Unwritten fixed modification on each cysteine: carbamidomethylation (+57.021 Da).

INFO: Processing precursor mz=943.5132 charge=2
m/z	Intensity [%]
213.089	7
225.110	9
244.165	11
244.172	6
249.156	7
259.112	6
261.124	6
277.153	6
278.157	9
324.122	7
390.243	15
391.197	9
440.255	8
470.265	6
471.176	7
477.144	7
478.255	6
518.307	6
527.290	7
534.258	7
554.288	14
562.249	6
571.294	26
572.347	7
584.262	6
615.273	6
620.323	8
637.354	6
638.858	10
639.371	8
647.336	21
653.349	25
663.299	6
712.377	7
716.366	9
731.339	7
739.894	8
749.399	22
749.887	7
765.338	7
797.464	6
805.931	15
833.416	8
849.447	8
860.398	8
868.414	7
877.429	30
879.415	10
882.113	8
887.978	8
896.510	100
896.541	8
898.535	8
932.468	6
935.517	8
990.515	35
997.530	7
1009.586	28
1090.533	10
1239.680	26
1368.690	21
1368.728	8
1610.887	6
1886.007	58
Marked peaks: 244.165 (y2 +PK) | 896.510 (y8) | 1009.586 (y9 +I) | 1239.680 (y11 +TE) | 1368.728 (y12 +E) | 277.153 (b2 +IY) | 390.243 (b3 +L) | 647.336 (b5 +QE) | 877.429 (b7 +TE) | 990.515 (b8 +I) | 739.894 (y13-H2O²⁺) | 860.398 (b7-NH3) | 249.156 (a2) | 1886.007 (parent) | 534.258 (internal YLQE) | 653.349 (internal PIDEVV)
Proposed peptide: IYLQETEIPIDEVVPK [fairly high]
PTMs: none
Molecular formula: C87H140N18O28
Calculated mass: 1885.0084 Da
Precursor mass error: +1.8 ppm
Share of listed intensity explained: 49%
Bonds covered: 7 of 15
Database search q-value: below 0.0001
Source protein: TonB system transport protein, ExbD/TolR family (BruAb1_1684, Q57BI1)
Residues: 84-99
Protein's organism: Brucella abortus
Neutral mass: 1885.012 Da

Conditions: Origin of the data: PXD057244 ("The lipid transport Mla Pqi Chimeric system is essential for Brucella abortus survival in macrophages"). Organism: Brucella abortus. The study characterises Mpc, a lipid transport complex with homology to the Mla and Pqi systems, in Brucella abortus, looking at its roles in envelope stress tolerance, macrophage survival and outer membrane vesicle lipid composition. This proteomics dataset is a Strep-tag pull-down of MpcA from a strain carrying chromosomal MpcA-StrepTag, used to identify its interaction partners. Experimental condition: material: cell lysate; extract: Strep-tag affinity pull-down of MpcA (MagStrep XT beads). Digestion: trypsin. The instrument in this experiment was timsTOF Pro.